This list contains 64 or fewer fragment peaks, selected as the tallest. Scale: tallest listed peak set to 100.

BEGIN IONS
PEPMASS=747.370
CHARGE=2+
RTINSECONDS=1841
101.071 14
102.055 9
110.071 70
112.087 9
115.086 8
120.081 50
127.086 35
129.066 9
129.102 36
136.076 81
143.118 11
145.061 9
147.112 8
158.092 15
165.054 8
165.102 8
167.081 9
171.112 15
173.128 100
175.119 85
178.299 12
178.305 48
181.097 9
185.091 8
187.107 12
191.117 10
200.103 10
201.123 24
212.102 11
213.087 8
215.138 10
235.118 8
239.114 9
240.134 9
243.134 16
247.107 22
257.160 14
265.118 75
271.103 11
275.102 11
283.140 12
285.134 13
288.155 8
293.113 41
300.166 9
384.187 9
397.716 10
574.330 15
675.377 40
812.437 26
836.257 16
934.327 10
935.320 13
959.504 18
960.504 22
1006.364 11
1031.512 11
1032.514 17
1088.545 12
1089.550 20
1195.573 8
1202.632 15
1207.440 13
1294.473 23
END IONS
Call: EYIEFHTNSVVR
Estimated probability: 99%
Other contenders: none found
PTMs: none
Elemental formula: C67H100N18O21
Calculated mass: 1492.7310 Da
Intensity explained: 50%
Bond coverage: 7 of 11
Measured neutral mass: 1492.725 Da
Residues whose order the peaks leave open: E1-Y2, N8-V11
Labelled peaks: a1 at 102.055, immonium H at 110.071, immonium R-NH3 at 112.087, immonium F at 120.081, immonium Y at 136.076, y1-NH3 at 158.092, y1 at 175.119, SV internal at 187.107, IE-CO internal at 215.138, HT internal at 239.114, IE internal at 243.134, y2-NH3 at 257.160, a2 at 265.118, b2-H2O at 275.102, FH internal at 285.134, b2 at 293.113, y7-H2O(2+) at 397.716, y5 at 574.330, y6 at 675.377, y7 at 812.437, y8 at 959.504, y8 13C at 960.504, y9 at 1088.545

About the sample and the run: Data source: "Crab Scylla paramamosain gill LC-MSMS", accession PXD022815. The sample was obtained from Scylla paramamosain. Digestion of the proteins employed trypsin. Acquisition details: instrument Orbitrap Fusion Lumos, fragmentation HCD.